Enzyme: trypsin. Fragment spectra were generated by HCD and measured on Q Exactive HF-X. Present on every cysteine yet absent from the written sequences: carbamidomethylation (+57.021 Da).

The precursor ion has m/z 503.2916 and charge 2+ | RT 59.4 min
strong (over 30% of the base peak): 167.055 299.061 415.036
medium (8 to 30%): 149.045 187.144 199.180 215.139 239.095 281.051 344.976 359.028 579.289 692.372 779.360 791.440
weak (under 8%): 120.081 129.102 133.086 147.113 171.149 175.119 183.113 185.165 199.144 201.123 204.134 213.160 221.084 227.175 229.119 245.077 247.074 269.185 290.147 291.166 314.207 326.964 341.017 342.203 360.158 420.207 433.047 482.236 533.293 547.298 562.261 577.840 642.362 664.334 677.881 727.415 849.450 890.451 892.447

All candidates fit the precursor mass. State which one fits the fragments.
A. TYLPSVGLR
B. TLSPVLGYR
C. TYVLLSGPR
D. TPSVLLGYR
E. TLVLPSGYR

Answer: E, TLVLPSGYR.

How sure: near certain
Annotation: 175.119 y1, 187.144 a2, 215.139 b2, 290.147 y5++, 314.207 b3, 482.236 y4, 562.261 y5-NH3, 579.289 y5, 692.372 y6, 791.440 y7
Likely also present: LIDMLESGK, charge 2, m/z 503.27; its peaks: 147.113 y1, 204.134 y2, 227.175 b2, 291.166 y3, 342.203 b3, 420.207 y4, 533.293 y5, 664.334 y6, 779.360 y7, 892.447 y8